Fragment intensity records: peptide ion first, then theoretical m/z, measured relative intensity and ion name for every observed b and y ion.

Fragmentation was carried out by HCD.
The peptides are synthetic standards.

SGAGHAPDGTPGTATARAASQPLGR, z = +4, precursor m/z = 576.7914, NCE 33
<peaks>
145.06	34 b2
175.12	44 y1
216.10	10 b3
221.64	20 y4^2
232.14	9 y2
273.12	7 b4
345.22	11 y3
347.15	15 b8^2
375.66	14 b9^2
400.22	11 y8^2
400.23	11 y12^3
410.18	75 b5
426.19	29 b10^2
442.28	120 y4
481.22	281 b6
485.27	407 y15^3
513.79	41 y10^2
564.32	189 y11^2
570.34	9 y5
576.30	292 y18^3
578.27	13 b7
599.84	240 y12^2
650.36	287 y13^2
657.37	21 y6
678.87	714 y14^2
693.30	37 b8
727.40	1000 y15^2
728.40	304 y7
739.71	12 y24^3
750.32	115 b9
777.92	12 y16^2
799.44	26 y8
824.40	19 b19^2
851.36	160 b10
912.47	21 y19^2
947.99	10 y20^2
</peaks>

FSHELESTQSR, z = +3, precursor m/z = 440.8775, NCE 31
<peaks>
175.12	261 y1
246.13	80 y4^2
251.11	46 b4^2
262.15	525 y2
307.65	47 b5^2
372.17	242 b3
390.21	961 y3
415.69	44 b7^2
491.26	589 y4
501.21	517 b4
543.76	55 y9^2
578.29	1000 y5
587.28	111 y10^2
614.29	411 b5
707.33	124 y6
743.34	205 b6
830.37	87 b7
949.46	64 y8
</peaks>

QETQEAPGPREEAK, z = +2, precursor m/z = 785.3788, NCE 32
<peaks>
147.11	84 y1
218.15	142 y2
258.11	185 b2
359.16	172 b3
442.24	31 y8^2
476.24	23 y4
477.75	35 y9^2
487.21	28 b4
606.30	29 y11^2
616.26	58 b5
656.83	149 y12^2
676.81	15 b12^2
687.29	47 b6
712.33	132 b13^2
721.35	32 y13^2
729.39	31 y6
786.41	65 y7
883.46	1000 y8
954.50	377 y9
1083.54	216 y10
1094.52	20 b10
1211.60	97 y11
1312.65	181 y12
1352.61	40 b12
1423.64	31 b13
</peaks>

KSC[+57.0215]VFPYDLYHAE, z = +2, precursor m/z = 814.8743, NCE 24
<peaks>
148.06	14 y1
216.13	54 b2
219.10	34 y2
356.16	489 y3
376.16	49 b3
475.23	223 b4
499.23	12 b8^2
519.22	116 y4
555.77	37 b9^2
577.76	15 y9^2
622.30	511 b5
632.30	205 y5
637.30	24 b10^2
705.83	1000 b11^2
707.31	26 y11^2
719.35	28 b6
741.35	827 b12^2
747.33	65 y6
750.83	24 y12^2
882.42	35 b7
910.39	38 y7
997.44	213 b8
1007.45	909 y8
1110.53	137 b9
1154.52	411 y9
1253.58	98 y10
1273.59	489 b10
1410.65	20 b11
1413.61	96 y11
1500.65	185 y12
</peaks>

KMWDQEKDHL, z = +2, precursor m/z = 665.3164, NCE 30
<peaks>
132.10	43 y1
260.14	247 b2
269.16	578 y2
384.19	227 y3
385.20	31 y6^2
442.71	37 y7^2
446.22	175 b3
512.28	222 y4
531.24	26 b8^2
535.75	294 y8^2
561.25	397 b4
599.77	1000 b9^2
601.27	466 y9^2
641.33	157 y5
689.31	28 b5
769.38	346 y6
818.35	107 b6
884.41	445 y7
946.45	109 b7
1061.47	214 b8
1070.49	904 y8
1201.53	445 y9
</peaks>

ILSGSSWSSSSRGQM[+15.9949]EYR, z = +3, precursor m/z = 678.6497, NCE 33
<peaks>
175.12	120 y1
227.18	218 b2
314.21	39 b3
338.18	126 y2
608.77	60 y10^2
652.29	102 y11^2
745.33	97 y12^2
788.84	73 y13^2
832.36	40 y14^2
860.87	150 y15^2
904.39	1000 y16^2
960.93	169 y17^2
</peaks>

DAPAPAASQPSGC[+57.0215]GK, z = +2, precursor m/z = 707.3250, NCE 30
<peaks>
147.11	19 y1
187.07	38 b2
204.13	24 y2
284.12	318 b3
355.16	135 b4
364.16	18 y3
421.19	39 y4
452.21	12 b5
508.22	15 y5
523.25	10 b6
530.25	1000 y11^2
565.77	71 y12^2
594.29	18 b7
605.27	589 y6
614.29	309 y13^2
649.81	19 y14^2
681.32	5 b8
733.33	31 y7
809.38	17 b9
820.36	156 y8
891.40	181 y9
962.44	96 y10
1059.49	757 y11
1130.53	90 y12
1210.52	4 b13
1227.58	32 y13
</peaks>

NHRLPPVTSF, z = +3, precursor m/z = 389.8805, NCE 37
<peaks>
166.09	1000 y1
252.11	44 b2
253.12	92 y2
261.15	128 b4^2
309.68	342 b5^2
358.20	111 b6^2
407.74	19 b7^2
408.21	95 b3
521.29	193 b4
527.30	31 y9^2
814.47	31 b7
</peaks>

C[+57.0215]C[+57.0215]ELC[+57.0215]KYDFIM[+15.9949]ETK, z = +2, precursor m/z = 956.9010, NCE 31
<peaks>
147.11	161 y1
248.16	456 y2
321.07	435 b2
377.20	160 y3
450.11	1000 b3
524.24	334 y4
563.20	450 b4
565.21	40 b8^2
637.32	88 y5
638.74	67 b9^2
723.23	100 b5
784.39	165 y6
796.87	40 y12^2
851.32	56 b6
899.42	143 y7
1014.38	95 b7
1062.48	225 y8
1129.41	219 b8
1190.58	170 y9
1276.48	110 b9
1350.61	216 y10
1389.56	156 b10
1463.69	97 y11
1592.73	46 y12
</peaks>